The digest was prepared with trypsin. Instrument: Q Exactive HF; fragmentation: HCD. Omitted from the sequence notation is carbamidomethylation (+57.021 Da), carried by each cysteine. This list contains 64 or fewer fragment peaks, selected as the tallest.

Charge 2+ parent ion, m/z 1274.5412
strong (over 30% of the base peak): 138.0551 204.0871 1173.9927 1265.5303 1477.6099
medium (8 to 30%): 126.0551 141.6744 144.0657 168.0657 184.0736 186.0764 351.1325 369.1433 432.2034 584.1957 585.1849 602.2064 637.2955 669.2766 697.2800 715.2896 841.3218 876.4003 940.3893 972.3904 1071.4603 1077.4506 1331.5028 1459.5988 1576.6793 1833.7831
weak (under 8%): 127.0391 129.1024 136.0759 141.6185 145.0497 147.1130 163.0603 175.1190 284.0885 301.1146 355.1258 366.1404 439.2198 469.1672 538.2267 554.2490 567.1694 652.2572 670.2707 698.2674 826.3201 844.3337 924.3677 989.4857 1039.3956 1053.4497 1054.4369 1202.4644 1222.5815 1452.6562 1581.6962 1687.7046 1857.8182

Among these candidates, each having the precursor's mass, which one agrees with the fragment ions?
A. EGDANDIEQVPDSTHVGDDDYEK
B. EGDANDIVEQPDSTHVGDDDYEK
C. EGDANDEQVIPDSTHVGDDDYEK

Choice A, EGDANDIEQVPDSTHVGDDDYEK.

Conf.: very strong
Fragment ions:
- 147.11: y1
- 439.22: y3
- 554.25: y4
- 669.28: y5
- 841.32: y7
- 940.39: y8
- 1077.45: y9
- 1265.53: y11
- 1477.61: y13
- 1576.68: y14
- 1833.78: y16
- 602.21: b6
- 715.29: b7
- 844.33: b8
- 972.39: b9
- 1071.46: b10
- 129.10: y1-H2O
- 1459.60: y13-H2O
- 1687.70: y15-NH3
- 284.09: b3-H2O
- 355.13: b4-H2O
- 469.17: b5-H2O
- 584.20: b6-H2O
- 585.18: b6-NH3
- 697.28: b7-H2O
- 698.27: b7-NH3
- 826.32: b8-H2O
- 1053.45: b10-H2O
- 1054.44: b10-NH3
- 301.11: internal DAN
- 538.23: internal PDSTH
- 637.30: internal PDSTHV
- 136.08: imm(Y)